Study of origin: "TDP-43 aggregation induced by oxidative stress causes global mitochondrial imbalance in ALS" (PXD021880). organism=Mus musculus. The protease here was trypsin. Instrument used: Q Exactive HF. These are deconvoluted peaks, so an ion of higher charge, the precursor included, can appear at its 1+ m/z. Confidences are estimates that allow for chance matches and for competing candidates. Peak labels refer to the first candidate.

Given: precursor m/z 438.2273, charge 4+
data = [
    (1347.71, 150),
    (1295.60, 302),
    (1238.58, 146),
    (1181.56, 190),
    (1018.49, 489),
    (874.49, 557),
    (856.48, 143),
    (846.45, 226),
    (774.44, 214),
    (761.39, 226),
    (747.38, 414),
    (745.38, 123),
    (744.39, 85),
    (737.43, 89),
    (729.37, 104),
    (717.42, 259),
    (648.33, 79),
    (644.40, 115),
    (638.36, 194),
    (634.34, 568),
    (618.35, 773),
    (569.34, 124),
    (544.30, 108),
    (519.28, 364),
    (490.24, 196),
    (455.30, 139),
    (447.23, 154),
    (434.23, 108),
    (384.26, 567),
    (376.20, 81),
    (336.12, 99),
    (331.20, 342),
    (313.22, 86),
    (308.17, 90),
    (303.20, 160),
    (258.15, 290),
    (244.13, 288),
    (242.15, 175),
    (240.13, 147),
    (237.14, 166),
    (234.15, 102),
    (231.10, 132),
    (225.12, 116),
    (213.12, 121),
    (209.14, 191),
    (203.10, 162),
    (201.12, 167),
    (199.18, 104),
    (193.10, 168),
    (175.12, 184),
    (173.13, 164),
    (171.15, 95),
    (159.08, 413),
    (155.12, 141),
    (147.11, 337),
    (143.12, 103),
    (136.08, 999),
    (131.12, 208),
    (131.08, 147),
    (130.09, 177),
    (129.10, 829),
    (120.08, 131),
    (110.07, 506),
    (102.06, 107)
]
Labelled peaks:
- 102.06: imm(E)
- 136.08: imm(Y)
- 175.12: y1
- 313.22: b3
- 376.20: y3
- 384.26: b4
- 455.30: b5
- 490.24: y4
- 569.34: b7
- 729.37: y6-H2O
- 747.38: y6
- 846.45: y7
- 1018.49: y8
- 1181.56: y9
- 1238.58: y10
- 1295.60: y11
Proposed peptides:
- KALAAGGYD(cam)VEKNNSR 0.90
Modifications: carbamidomethylation on D9
Elemental formula: C73H120N24O26
Calculated monoisotopic mass: 1748.8806 Da
Precursor error: -0.3 ppm
Bonds covered: 11 of 15